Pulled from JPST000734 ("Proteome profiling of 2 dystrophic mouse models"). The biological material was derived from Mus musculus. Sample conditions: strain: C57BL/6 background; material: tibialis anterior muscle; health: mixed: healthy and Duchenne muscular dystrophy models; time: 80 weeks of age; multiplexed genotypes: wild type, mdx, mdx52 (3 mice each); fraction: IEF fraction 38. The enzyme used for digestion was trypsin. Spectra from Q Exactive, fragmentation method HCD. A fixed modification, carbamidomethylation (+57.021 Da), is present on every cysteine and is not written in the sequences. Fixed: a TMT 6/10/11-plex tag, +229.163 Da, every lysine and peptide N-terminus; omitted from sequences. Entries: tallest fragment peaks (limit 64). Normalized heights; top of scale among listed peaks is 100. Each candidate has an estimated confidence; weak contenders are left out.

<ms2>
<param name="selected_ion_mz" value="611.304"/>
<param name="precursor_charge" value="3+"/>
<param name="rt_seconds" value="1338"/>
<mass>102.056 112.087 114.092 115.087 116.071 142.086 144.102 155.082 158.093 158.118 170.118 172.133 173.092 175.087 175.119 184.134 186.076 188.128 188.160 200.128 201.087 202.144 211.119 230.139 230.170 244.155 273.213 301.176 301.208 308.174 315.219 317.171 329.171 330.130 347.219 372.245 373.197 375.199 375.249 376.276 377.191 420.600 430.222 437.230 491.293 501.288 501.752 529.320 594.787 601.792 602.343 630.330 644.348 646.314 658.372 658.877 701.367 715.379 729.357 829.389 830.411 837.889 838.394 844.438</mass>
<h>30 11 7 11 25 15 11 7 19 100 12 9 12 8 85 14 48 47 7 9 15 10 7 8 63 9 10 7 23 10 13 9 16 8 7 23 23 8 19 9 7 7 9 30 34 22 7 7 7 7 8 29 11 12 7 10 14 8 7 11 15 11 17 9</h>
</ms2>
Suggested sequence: AAEEAEEARE[+14.0157]QAER (80%)
Precursor neutral mass: 1830.890 Da
Annotated peaks:
imm. E	102.056
imm. R-17	112.087
y1-17	158.093
y1	175.119
cleaved tag	230.170
a1	273.213
b1	301.208
AEE internal	330.130
b2	372.245
y3	375.199
y7^2+	437.230
b3	501.288
y8^2+	501.752
y10^2+	601.792
b4	630.330
y5	646.314
b5	701.367
b11^2+	729.357
b6	830.411